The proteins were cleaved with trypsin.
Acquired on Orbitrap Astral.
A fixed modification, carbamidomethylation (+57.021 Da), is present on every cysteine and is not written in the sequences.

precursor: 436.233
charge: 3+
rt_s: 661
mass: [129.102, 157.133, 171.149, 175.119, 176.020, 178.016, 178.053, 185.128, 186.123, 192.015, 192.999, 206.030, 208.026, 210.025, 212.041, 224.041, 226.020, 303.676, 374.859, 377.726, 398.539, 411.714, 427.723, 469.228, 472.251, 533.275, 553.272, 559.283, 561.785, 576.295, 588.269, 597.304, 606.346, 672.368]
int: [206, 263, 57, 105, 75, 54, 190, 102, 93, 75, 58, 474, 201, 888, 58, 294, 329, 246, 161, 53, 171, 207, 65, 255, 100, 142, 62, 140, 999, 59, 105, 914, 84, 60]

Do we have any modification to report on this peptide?
No modification to report.

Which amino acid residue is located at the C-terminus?
Arginine (R).

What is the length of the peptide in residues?
Peptide length = 11 residues.

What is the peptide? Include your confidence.
LAGKDTDFQRR
Chance of being right: 0.99

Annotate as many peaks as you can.
157.133 → a2
175.119 → y1
185.128 → b2
186.123 → internal GK
303.676 → y4^2+
374.859 → y9^3+
398.539 → y10^3+
411.714 → y6^2+
469.228 → y7^2+
533.275 → y8^2+
553.272 → y9-NH3^2+
561.785 → y9^2+
597.304 → y10^2+
606.346 → y4